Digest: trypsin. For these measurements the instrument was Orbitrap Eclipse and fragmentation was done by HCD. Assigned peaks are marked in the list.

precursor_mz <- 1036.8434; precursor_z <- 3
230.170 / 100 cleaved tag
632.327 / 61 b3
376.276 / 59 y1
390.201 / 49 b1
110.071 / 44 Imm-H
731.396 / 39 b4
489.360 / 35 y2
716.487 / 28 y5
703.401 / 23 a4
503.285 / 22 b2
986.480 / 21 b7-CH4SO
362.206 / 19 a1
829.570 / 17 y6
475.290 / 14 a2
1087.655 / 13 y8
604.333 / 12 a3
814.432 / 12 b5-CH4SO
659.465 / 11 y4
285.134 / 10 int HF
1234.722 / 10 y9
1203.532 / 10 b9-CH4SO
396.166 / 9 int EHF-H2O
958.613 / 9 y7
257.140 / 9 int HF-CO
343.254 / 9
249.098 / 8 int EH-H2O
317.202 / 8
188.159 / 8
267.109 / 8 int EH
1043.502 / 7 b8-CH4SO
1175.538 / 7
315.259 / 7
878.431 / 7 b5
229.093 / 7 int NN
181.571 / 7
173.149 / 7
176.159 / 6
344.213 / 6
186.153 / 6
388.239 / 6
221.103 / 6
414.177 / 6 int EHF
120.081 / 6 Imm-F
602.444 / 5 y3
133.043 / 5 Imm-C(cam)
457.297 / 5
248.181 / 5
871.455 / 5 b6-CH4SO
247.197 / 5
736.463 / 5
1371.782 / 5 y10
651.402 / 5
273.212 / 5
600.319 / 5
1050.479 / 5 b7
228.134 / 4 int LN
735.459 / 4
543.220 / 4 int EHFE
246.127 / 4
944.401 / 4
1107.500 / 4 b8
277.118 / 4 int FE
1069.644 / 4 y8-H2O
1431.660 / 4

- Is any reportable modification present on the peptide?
  Yes. Reportable: a TMT 6/10/11-plex tag on the N-terminus, carbamidomethylation on C1, oxidation on M5, carbamidomethylation on C9 and a TMT 6/10/11-plex tag on K23.

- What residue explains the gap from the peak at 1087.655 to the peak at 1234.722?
  The difference is 147.067, which corresponds to phenylalanine (F), residue mass 147.068.

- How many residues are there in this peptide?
  Number of residues: 23.

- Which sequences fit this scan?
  {"[TMT6plex]-C[Carbamidomethyl]IEVM[Oxidation]GDGC[Carbamidomethyl]LNNEHFEELGGILK[TMT6plex]": "very strong"}

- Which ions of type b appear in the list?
  b1, b2, b3, b4, b5, b7 and b8.